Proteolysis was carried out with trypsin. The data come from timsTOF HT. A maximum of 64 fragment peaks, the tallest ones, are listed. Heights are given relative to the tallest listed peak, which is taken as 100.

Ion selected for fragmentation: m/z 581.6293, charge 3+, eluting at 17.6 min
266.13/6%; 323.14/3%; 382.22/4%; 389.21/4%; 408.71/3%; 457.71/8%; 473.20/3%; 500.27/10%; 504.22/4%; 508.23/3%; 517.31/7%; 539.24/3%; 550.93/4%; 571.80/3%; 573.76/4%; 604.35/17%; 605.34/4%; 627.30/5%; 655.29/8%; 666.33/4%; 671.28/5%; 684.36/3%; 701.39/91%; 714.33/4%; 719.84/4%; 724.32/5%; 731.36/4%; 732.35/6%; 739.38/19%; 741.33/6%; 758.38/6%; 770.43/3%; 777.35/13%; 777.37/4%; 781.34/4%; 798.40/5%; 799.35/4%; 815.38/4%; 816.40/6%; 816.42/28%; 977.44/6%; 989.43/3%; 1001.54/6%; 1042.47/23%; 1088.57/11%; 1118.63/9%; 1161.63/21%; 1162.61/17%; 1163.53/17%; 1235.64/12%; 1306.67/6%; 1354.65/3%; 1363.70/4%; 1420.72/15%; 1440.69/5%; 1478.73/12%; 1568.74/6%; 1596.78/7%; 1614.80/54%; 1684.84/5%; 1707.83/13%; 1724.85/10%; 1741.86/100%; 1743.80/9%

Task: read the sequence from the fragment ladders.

Precursor m/z 581.6293 at 3+ works out to 1741.866 Da neutral mass.

We read the y series from the C-terminus, starting from water plus a proton (19.018):
y 389.21: +370.19 = a stretch that the mass alone does not identify
y 517.31: +128.10 = K
y 604.35: +87.04 = S
y 701.39: +97.04 = P
y 816.42: +115.03 = D
y 1001.54: +185.12 = maybe G + K; order not shown
y 1088.57: +87.03 = S
y 1235.64: +147.07 = F
y 1306.67: +71.03 = A
y 1363.70: +57.03 = G
y 1420.72: +57.02 = G
y 1614.80: +194.08 = maybe G + H; order not shown
Delta mass, final y ion to intact peptide (MH+): 128.07 = maybe Q, or A + G; order not shown

b ladder, read from the N-terminal end, beginning with a proton (1.007):
b 266.13: +265.12 = maybe H + Q; order not shown
b 323.14: +57.01 = G
b 508.23: +185.09 = maybe A + N, or G + Q; order not shown
b 655.29: +147.06 = F
b 799.35: +144.06 = maybe G + S; order not shown
b 1042.47: +243.12 = maybe D + K, or G + W, or R + S; order not shown
b 1354.65: +312.18 = a stretch that the mass alone does not identify
b 1568.74: +214.09 = maybe D + V; order not shown
From the final b ion to the full peptide (MH+, water subtracted): 156.12 = R

b 266.13 plus y 1614.80 differs from the neutral mass plus two protons by 137.05 = H
b 799.35 plus y 1001.54 differs from the neutral mass plus two protons by 57.01 = G
b 799.35 plus y 816.42 differs from the neutral mass plus two protons by 128.11 = K

Partial sequence: [gap 128.07]HGGGAFSGKDPSK[gap 214.09]R.

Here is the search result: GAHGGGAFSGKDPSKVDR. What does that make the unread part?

128.07: GA, 128.059 by calculation
214.09: VD, 214.095 by calculation
The peptide's calculated mass is 1741.850 Da.

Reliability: 0.99
Fragment annotation:
* 389.21 = y3
* 517.31 = y4
* 604.35 = y5
* 701.39 = y6
* 816.42 = y7
* 408.71 = y7^2
* 1001.54 = y9
* 1088.57 = y10
* 1235.64 = y11
* 1306.67 = y12
* 1363.70 = y13
* 1420.72 = y14
* 739.38 = y15^2
* 1614.80 = y16
* 266.13 = b3
* 323.14 = b4
* 508.23 = b7
* 655.29 = b8
* 799.35 = b10
* 1042.47 = b12
* 1354.65 = b15
* 1568.74 = b17
* 684.36 = y6-NH3
* 798.40 = y7-H2O
* 1596.78 = y16-H2O
* 724.32 = b9-H2O
* 781.34 = b10-H2O
* 627.30 = a8